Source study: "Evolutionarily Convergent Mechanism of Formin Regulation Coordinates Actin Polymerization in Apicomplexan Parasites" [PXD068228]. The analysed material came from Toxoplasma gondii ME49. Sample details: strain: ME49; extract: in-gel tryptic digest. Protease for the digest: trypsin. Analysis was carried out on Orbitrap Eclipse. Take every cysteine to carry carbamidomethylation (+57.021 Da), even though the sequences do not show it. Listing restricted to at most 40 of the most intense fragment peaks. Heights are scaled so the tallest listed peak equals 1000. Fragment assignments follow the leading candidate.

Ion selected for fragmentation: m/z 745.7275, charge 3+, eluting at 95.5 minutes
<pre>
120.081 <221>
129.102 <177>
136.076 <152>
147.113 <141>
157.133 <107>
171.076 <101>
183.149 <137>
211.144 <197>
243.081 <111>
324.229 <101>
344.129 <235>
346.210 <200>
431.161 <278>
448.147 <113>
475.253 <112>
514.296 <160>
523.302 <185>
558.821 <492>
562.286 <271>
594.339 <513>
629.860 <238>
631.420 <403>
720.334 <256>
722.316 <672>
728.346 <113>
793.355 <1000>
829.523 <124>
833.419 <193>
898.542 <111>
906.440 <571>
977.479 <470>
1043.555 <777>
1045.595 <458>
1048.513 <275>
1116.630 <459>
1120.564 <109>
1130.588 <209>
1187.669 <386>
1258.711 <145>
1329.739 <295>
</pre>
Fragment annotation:
793.355,y7
722.316,y6
906.440,y8
977.479,y9
1116.630,b11
1045.595,b10
631.420,b6
1187.669,b12
1329.739,b14
1048.513,y10
562.286,y5
346.210,y3
211.144,b2
129.102,y1-H2O
1258.711,b13
147.113,y1
183.149,a2
829.523,b8
475.253,y4
898.542,b9-H2O
324.229,b3
Peptide call: PLLPPLPTSEAAAALACSEAQK
Estimated confidence: 50%
Other contenders: LPLPPLPTSEAAAALACSEAQK (confidence 25%); none of these (confidence 25%)
These differ by one swap of neighbours.
Neutral mass: 2234.161 Da